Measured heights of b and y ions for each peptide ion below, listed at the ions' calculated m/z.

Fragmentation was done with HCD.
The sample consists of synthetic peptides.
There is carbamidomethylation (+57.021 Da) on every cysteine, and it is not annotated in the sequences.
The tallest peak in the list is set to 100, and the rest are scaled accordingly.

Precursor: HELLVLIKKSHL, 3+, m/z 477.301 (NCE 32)
132.1019 / 40 "y1"
267.1088 / 34 "b2"
269.1608 / 20 "y2"
306.6950 / 13 "y5^2"
356.1928 / 37 "y3"
363.2371 / 15 "y6^2"
380.1928 / 26 "b3"
419.7791 / 15 "y7^2"
469.3133 / 9 "y8^2"
484.2878 / 38 "y4"
493.2769 / 71 "b4"
525.8553 / 6 "y9^2"
581.3713 / 12 "b10^2"
582.3973 / 13 "y10^2"
592.3453 / 100 "b5"
612.3828 / 66 "y5"
646.9186 / 18 "y11^2"
649.9008 / 10 "b11^2"
705.4294 / 51 "b6"
725.4669 / 43 "y6"
838.5509 / 23 "y7"
937.6193 / 5 "y8"

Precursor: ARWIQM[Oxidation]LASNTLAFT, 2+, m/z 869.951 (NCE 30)
120.0655 / 2 "y1"
228.1455 / 4 "b2"
267.1339 / 33 "y2"
338.1711 / 2 "y3"
414.2248 / 2 "b3"
458.2471 / 12 "b7^2"
493.7657 / 18 "b8^2"
527.3089 / 11 "b4"
537.2817 / 7 "b9^2"
552.3028 / 1 "y5"
594.3032 / 5 "b10^2"
644.8270 / 100 "b11^2"
655.3674 / 14 "b5"
701.3690 / 7 "b12^2"
736.8876 / 8 "b13^2"
802.4028 / 11 "b6"
915.4869 / 19 "b7"
986.5240 / 42 "b8"
1073.5560 / 16 "b9"
1187.5990 / 10 "b10"
1288.6467 / 17 "b11"
1401.7307 / 13 "b12"
1472.7678 / 25 "b13"

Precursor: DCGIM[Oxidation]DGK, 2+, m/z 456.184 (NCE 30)
147.1128 / 35 "y1"
204.1343 / 33 "y2"
276.0649 / 19 "b2"
319.1612 / 23 "y3"
333.0863 / 11 "b3"
398.6700 / 14 "y7^2"
466.1966 / 34 "y4"
579.2807 / 20 "y5"
636.3021 / 100 "y6"

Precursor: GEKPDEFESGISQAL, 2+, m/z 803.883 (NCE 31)
132.1019 / 59 "y1"
187.0713 / 12 "b2"
203.1390 / 83 "y2"
315.1663 / 16 "b3"
331.1976 / 26 "y3"
412.2191 / 8 "b4"
418.2296 / 34 "y4"
466.7034 / 4 "b8^2"
510.2195 / 6 "b9^2"
527.2460 / 27 "b5"
538.7302 / 15 "b10^2"
588.3351 / 3 "y6"
595.2722 / 20 "b11^2"
638.7882 / 26 "b12^2"
656.2886 / 41 "b6"
675.3672 / 8 "y7"
702.8175 / 11 "b13^2"
738.3361 / 29 "b14^2"
775.3727 / 5 "y14^2"
932.3996 / 46 "b8"
951.4782 / 2 "y9"
1019.4316 / 26 "b9"
1076.4531 / 93 "b10"
1189.5371 / 100 "b11"
1276.5692 / 36 "b12"
1292.6005 / 9 "y12"
1404.6278 / 18 "b13"
1475.6649 / 4 "b14"

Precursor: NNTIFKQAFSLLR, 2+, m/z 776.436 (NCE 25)
175.1190 / 14 "y1"
229.0931 / 29 "b2"
330.1408 / 32 "b3"
401.2871 / 3 "y3"
443.2249 / 21 "b4"
488.3191 / 13 "y4"
555.3269 / 3 "y9^2"
590.2933 / 13 "b5"
611.8690 / 9 "y10^2"
635.3875 / 12 "y5"
662.3928 / 35 "y11^2"
706.4246 / 32 "y6"
718.3882 / 3 "b6"
719.4142 / 20 "y12^2"
834.4832 / 66 "y7"
846.4468 / 13 "b7"
917.4839 / 3 "b8"
962.5782 / 45 "y8"
1064.5524 / 2 "b9"
1109.6466 / 100 "y9"
1222.7307 / 23 "y10"
1264.6685 / 2 "b11"
1323.7783 / 9 "y11"
1377.7526 / 6 "b12"

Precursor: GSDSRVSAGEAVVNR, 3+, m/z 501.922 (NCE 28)
145.0608 / 9 "b2"
175.1190 / 12 "y1"
194.6188 / 1 "y3^2"
244.1530 / 8 "y4^2"
252.1141 / 1 "b5^2"
260.0877 / 1 "b3"
279.6715 / 5 "y5^2"
289.1619 / 19 "y2"
345.1643 / 1 "b7^2"
347.1198 / 1 "b4"
372.7036 / 1 "y7^2"
380.6828 / 3 "b8^2"
388.2303 / 100 "y3"
408.2221 / 1 "y8^2"
409.1936 / 6 "b9^2"
473.7149 / 17 "b10^2"
487.2987 / 67 "y4"
503.2209 / 6 "b5"
509.2334 / 12 "b11^2"
558.3358 / 67 "y5"
558.7676 / 1 "b12^2"
579.3229 / 2 "y11^2"
602.2892 / 6 "b6"
622.8389 / 17 "y12^2"
680.3524 / 40 "y13^2"
687.3784 / 11 "y6"
689.3213 / 10 "b7"
744.3999 / 14 "y7"
760.3584 / 19 "b8"
815.4370 / 4 "y8"
817.3799 / 18 "b9"
902.4690 / 2 "y9"
946.4225 / 22 "b10"
1017.4596 / 20 "b11"
1116.5280 / 1 "b12"

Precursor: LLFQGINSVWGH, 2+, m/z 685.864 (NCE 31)
156.0768 / 43 "y1"
213.0982 / 43 "y2"
227.1754 / 91 "b2"
374.2438 / 12 "b3"
399.1775 / 80 "y3"
498.2459 / 15 "y4"
499.2462 / 11 "y9^2"
502.3024 / 3 "b4"
559.3239 / 5 "b5"
572.7803 / 10 "y10^2"
585.2780 / 19 "y5"
629.3224 / 3 "y11^2"
672.4079 / 2 "b6"
699.3209 / 42 "y6"
812.4050 / 14 "y7"
869.4265 / 100 "y8"
873.4828 / 1 "b8"
997.4850 / 17 "y9"
1144.5535 / 39 "y10"
1257.6375 / 3 "y11"

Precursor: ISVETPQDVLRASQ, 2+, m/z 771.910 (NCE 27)
147.0764 / 5 "y1"
201.1234 / 8 "b2"
234.1084 / 3 "y2"
300.1918 / 2 "b3"
305.1456 / 2 "y3"
429.2344 / 7 "b4"
461.2467 / 8 "y4"
507.2724 / 22 "y9^2"
530.2820 / 6 "b5"
557.7962 / 10 "y10^2"
574.3307 / 8 "y5"
619.8406 / 1 "b11^2"
622.3175 / 2 "y11^2"
655.3591 / 1 "b12^2"
671.8517 / 3 "y12^2"
673.3992 / 5 "y6"
698.8752 / 1 "b13^2"
715.3677 / 1 "y13^2"
755.3934 / 1 "b7"
788.4261 / 7 "y7"
870.4203 / 1 "b8"
916.4847 / 4 "y8"
969.4888 / 1 "b9"
1013.5374 / 100 "y9"
1082.5729 / 1 "b10"
1114.5851 / 28 "y10"
1238.6740 / 2 "b11"
1243.6277 / 18 "y11"
1309.7111 / 2 "b12"
1342.6962 / 5 "y12"
1396.7430 / 3 "b13"
1429.7281 / 3 "y13"